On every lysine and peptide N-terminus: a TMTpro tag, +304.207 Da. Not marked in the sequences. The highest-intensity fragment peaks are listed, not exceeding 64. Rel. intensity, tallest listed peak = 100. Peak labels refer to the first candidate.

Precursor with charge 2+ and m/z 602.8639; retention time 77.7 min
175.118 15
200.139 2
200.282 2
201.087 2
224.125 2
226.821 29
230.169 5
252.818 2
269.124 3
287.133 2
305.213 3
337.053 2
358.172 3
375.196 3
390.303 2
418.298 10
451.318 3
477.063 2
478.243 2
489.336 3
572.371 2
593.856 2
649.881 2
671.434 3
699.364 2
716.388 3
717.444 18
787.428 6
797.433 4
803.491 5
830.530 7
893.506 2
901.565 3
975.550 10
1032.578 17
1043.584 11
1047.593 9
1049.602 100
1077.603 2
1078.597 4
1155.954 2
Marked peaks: y1 = 175.12; y2-NH3 = 287.13; intact tag = 305.21; y3-NH3 = 358.17; y3 = 375.20; a1 = 390.30; b1 = 418.30; b2 = 489.34; precursor-H2O++ = 593.86; y6-NH3 = 699.36; y6 = 716.39; b4 = 717.44; y7 = 787.43; b5 = 830.53; b6 = 901.57
Ranked matches:
- LADLLAER (confident)
Modified residues: only the fixed ones | Error: -1.3 ppm | Matched intensity: 26% | Protein's organism: Bdellovibrio bacteriovorus | Residues the ladder does not order: D3-L4

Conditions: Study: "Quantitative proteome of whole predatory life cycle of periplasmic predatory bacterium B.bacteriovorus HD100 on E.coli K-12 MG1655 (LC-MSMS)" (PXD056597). The sample was sourced from Bdellovibrio bacteriovorus HD100. Sample conditions: strain: HD100 and K-12 MG1655; material: cell pellet; genotype: wild type; medium: Ca/HEPES buffer. Digestion was done with trypsin. Acquisition instrument: Orbitrap Fusion Lumos.